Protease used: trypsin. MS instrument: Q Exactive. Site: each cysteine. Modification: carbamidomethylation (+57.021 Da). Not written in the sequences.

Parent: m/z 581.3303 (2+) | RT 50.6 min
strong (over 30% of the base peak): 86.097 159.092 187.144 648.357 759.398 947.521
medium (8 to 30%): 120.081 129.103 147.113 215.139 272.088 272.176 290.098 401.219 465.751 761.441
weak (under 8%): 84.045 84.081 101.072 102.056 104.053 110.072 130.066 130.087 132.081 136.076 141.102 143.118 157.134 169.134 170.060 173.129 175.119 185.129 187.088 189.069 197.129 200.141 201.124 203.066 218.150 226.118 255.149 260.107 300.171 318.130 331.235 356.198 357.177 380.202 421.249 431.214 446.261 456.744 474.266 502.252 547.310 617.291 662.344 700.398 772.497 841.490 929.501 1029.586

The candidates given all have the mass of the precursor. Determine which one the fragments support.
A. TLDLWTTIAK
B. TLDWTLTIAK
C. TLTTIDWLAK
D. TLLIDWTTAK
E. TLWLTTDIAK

The answer is E, TLWLTTDIAK.

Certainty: firm
Interpreted peaks: 187.144 = a2, 159.092 = imm(W), 947.521 = y8, 86.097 = imm(L/I), 648.357 = y6, 761.441 = y7, 215.139 = b2, 272.176 = internal-LW-28, 129.103 = y1-18, 465.751 = y8-17^2, 147.113 = y1, 401.219 = b3, 84.081 = imm(K-17), 300.171 = internal-LW, 218.150 = y2, 197.129 = b2-18, 547.310 = y5, 431.214 = internal-LTTD, 331.235 = y3, 318.130 = internal-TTD, 157.134 = internal-IA-28, 130.087 = y1-17, 446.261 = y4, 201.124 = y2-17, 185.129 = internal-IA, 200.141 = y2-18, 474.266 = y8^2